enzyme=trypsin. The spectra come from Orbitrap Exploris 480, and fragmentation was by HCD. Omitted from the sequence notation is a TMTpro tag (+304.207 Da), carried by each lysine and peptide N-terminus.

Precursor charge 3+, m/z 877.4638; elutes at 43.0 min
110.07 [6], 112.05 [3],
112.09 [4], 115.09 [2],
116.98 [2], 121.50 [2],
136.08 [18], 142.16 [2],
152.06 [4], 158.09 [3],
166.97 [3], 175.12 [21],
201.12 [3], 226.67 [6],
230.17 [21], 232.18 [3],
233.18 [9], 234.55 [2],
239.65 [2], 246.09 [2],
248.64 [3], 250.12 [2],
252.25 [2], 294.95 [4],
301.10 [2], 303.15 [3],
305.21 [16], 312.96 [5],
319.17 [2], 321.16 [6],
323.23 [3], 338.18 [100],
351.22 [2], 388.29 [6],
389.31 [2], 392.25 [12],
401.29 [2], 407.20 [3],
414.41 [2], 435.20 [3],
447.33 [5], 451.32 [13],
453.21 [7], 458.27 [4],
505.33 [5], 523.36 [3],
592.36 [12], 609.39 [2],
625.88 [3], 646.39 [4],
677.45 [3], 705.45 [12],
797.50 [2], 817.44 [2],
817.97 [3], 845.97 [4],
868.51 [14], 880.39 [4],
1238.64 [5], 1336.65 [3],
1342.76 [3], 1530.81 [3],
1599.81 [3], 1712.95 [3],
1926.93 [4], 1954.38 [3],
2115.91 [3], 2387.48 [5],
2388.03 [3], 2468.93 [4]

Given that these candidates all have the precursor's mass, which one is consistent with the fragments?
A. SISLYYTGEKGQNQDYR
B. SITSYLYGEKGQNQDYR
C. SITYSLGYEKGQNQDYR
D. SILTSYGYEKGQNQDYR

The answer is SISLYYTGEKGQNQDYR, option A.

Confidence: 99%
Annotation:
  175.12 y1
  338.18 y2
  453.21 y3
  880.39 y7
  1599.81 y11
  392.25 b1
  505.33 b2
  592.36 b3
  705.45 b4
  868.51 b5
  158.09 y1-NH3
  321.16 y2-NH3
  435.20 y3-H2O
  677.45 a4
  201.12 internal-IS
  112.09 imm. R-NH3
  136.08 imm. Y
  305.21 cleaved tag